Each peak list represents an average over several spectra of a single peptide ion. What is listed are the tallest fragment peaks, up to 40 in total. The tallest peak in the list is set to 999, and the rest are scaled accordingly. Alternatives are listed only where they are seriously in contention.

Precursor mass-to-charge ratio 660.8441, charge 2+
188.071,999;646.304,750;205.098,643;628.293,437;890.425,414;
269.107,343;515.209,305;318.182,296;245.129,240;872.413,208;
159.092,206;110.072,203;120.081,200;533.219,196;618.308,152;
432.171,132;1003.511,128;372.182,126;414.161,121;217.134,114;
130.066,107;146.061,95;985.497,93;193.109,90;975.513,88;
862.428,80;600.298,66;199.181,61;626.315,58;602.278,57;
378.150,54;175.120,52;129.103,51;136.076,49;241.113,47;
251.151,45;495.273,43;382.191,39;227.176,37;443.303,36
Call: HMYTIPFLLW (confidence 0.99)
PTMs: none
Molecular formula: C67H93N13O13S
Calculated monoisotopic mass: 1319.6737 Da
Protein: Phosphoethanolamine transferase EptC (eptC, P0CB39)
Organism: Escherichia coli
Stretches of unproven order: H1-M2
What each peak is:
110.072: immonium H
120.081: immonium F
136.076: immonium Y
159.092: immonium W
199.181: int. LL-CO
205.098: y1
217.134: int. PF-CO
227.176: int. LL
241.113: a2
245.129: int. PF
269.107: b2
318.182: y2
372.182: b6++
414.161: b3-H2O
432.171: b3
515.209: b4-H2O
533.219: b4
618.308: a5
628.293: b5-H2O
646.304: b5
862.428: a7
872.413: b7-H2O
890.425: b7
975.513: a8
985.497: b8-H2O
1003.511: b8

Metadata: The specimen is from Escherichia coli. Spectra were acquired by HCD fragmentation.